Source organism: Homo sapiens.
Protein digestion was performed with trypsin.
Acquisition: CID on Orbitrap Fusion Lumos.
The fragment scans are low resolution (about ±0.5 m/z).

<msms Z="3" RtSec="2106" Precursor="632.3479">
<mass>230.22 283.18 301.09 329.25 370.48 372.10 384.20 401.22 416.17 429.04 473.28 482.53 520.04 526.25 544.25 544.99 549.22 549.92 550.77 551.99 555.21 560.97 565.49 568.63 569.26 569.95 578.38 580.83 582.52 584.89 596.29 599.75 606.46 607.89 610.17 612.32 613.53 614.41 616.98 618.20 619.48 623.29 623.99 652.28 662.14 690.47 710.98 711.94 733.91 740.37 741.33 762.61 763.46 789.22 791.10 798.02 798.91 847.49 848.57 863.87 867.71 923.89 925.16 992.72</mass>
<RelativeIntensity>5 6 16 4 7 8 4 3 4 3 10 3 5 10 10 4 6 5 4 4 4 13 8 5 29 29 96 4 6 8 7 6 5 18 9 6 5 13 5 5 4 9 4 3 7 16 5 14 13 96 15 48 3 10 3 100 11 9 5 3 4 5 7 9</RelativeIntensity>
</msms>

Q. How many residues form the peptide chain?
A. Residues: 18.

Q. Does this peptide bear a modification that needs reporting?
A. Yes. Mods: a TMT 6/10/11-plex tag on K10.

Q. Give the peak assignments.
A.
- y3 +PGR, 329.25
- y4 +S, 416.17
- y5 +G, 473.28
- y8 +PGL, 740.37
- y10++ +AK(tmt), 584.89
- y12++ +NP, 690.47
- y13++ +S, 733.91
- y14++ +G, 762.61
- y15++ +A, 798.02
- y16++ +V, 847.49
- y16+++, 565.49
- b3 +NSV, 301.09
- b4 +A, 372.10
- b5 +G, 429.04
- b10++, 578.38
- b13++ +PGL, 711.94
- b3-H2O, 283.18
- b7-H2O, 612.32
- y6-NH3 or b10-H2O++, 569.26
- y8 iso1, 741.33

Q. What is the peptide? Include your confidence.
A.
1) NSVAGSNPAK(tmt)PGLGSPGR (almost certain)

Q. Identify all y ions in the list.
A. y3, y4, y5, y8, y10, y12, y13, y14, y15 and y16.

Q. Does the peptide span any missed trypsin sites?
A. Missed sites: 0.